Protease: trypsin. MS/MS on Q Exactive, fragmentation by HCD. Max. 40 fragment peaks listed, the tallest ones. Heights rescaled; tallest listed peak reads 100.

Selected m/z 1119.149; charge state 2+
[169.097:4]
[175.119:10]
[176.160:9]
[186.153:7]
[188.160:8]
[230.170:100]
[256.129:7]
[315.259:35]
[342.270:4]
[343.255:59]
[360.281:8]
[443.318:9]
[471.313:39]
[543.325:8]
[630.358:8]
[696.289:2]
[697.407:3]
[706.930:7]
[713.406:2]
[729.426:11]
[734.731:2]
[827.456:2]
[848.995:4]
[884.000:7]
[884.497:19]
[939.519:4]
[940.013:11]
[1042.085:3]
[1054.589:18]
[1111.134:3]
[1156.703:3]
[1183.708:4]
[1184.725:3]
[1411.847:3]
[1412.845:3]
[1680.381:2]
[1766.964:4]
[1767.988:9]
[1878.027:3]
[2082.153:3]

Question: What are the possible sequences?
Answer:
1. [+229.1629]-IQPEEK[+229.1629]PVEVSPAVTR (0.99)

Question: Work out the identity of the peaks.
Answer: y(1)+ = 175.119 | y(5)+ = 543.325 | y(6)+ = 630.358 | y(7)+ = 729.426 | y(10)+ = 1054.589 | y(11)+ = 1411.847 | y(14)++ = 884.000 | b(1)+ = 343.255 | b(2)+ = 471.313 | b(4)+ = 697.407 | b(6)+ = 1183.708 | y(9)-H2O+ = 939.519 | y(15)-NH3+ = 1878.027 | a(1)+ = 315.259 | a(2)+ = 443.318 | int(PA) = 169.097 | int(SPA) = 256.129 | int(PEEK[+229.1629]) = 713.406 | intact tag = 230.170 | y(11)+ iso1 = 1412.845

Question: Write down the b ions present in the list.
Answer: b1, b2, b4 and b6.

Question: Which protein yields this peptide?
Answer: Spartin (Spart, Q8R1X6), residues 464 to 479.